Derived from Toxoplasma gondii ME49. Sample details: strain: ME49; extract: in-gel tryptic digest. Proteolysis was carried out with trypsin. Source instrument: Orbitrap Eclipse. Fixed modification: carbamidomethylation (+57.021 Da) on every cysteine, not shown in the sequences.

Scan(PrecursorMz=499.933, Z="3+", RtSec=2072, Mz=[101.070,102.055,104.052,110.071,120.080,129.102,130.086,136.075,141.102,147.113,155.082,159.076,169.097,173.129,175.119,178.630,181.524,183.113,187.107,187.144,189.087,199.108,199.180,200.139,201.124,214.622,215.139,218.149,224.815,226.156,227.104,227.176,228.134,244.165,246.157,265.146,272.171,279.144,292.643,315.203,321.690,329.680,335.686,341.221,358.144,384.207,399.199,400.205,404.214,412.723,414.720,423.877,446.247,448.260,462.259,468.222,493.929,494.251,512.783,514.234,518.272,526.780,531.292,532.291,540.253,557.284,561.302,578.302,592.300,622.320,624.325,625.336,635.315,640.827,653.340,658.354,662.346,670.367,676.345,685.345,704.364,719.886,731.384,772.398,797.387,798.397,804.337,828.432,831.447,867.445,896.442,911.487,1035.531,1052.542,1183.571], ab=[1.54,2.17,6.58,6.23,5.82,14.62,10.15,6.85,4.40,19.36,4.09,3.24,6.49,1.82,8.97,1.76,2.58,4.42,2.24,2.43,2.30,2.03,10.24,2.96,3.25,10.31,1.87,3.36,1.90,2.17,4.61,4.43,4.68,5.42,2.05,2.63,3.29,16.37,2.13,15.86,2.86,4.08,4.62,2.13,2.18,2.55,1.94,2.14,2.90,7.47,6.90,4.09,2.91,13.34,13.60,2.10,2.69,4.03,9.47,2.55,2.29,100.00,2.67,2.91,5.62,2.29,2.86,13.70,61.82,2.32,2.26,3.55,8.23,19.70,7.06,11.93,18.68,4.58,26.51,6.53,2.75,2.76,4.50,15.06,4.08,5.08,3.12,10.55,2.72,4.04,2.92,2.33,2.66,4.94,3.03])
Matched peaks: imm(E) at 102.055; imm(M) at 104.052; y1-H2O at 129.102; y1-NH3 at 130.086; internal PA-CO at 141.102; y1 at 147.113; internal PG at 155.082; internal PA at 169.097; y2-H2O at 200.139; y2-NH3 at 201.124; b3²⁺ at 214.622; y2 at 218.149; b4²⁺ at 279.144; y3 at 315.203; b5²⁺ at 335.686; internal EMP at 358.144; b6²⁺ at 384.207; b7-NH3²⁺ at 404.214; b7²⁺ at 412.723; y8²⁺ at 414.720; y4 at 446.247; b8²⁺ at 462.259; precursor-H2O³⁺ at 493.929; precursor-NH3³⁺ at 494.251; internal PGVEM at 514.234; b9-NH3²⁺ at 518.272; b9²⁺ at 526.780; b4-NH3 at 540.253; b4 at 557.284; b10²⁺ at 592.300; b11²⁺ at 640.827; b5-NH3 at 653.340; y12-H2O²⁺ at 662.346; b5 at 670.367; b12²⁺ at 676.345; y7 at 731.384; y8 at 828.432; b9-NH3 at 1035.531; b9 at 1052.542
Candidate: RRDEIPGVEMPAK [firm, 99%]
Modified residues: none
Formula: C63H108N20O20S
Intensity explained: 64%
Cleavages seen: 10 of 12
Protein: Transmembrane protein (TGME49_247440, S8ERT0)
Order not fixed by the main ion series: R1-D3